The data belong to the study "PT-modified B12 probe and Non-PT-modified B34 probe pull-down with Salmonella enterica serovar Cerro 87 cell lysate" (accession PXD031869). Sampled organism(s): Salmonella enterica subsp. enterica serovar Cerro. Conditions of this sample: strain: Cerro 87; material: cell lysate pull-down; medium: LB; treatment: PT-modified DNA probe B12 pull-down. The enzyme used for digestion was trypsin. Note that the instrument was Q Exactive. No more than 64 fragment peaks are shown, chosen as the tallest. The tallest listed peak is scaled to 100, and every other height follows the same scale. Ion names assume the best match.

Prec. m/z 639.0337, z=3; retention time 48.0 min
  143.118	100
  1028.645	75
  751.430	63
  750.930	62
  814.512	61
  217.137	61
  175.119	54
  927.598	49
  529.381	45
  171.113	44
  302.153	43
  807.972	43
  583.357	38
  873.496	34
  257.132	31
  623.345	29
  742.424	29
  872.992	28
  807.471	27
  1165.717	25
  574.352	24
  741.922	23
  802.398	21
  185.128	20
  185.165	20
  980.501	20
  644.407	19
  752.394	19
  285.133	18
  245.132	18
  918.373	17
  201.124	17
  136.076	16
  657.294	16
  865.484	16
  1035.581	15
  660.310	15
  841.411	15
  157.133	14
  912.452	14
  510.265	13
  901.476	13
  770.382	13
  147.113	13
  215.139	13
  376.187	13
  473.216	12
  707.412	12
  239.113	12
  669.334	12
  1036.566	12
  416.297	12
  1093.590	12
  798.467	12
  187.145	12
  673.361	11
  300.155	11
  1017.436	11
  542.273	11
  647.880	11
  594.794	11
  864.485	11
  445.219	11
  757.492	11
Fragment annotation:
143.118: a2+
171.113: b2+
175.119: y1+
187.145: int. TL-CO
201.124: int. IS
215.139: int. TL
217.137: int. LM-CO
239.113: int. HT
245.132: int. LM
285.133: int. FH
302.153: b3+
416.297: y3+
473.216: int. STFH
529.381: y4+
574.352: y10-H2O++
583.357: y10++
644.407: y5+
647.880: y11-H2O++
707.412: y12++
741.922: y13-H2O++
742.424: y13-H2O++ isotope
750.930: y13++
751.430: y13++ isotope
757.492: y6+
798.467: y14-H2O++
807.471: y14++
807.972: y14++ isotope
814.512: y7+
864.485: y15-NH3++
872.992: y15++
873.496: y15++ isotope
927.598: y8+
1028.645: y9+
Shortlist: {"GLMISTFHTLGLDIIKR": "99%"}
Formula: C87H147N23O23S; Monoisotopic mass: 1914.0761 Da; Mass error: +1.7 ppm; Explained intensity: 69%; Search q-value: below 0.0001; Precursor neutral mass: 1914.079 Da; Stretches of unproven order: G1-L2, T6-F7, I15-K16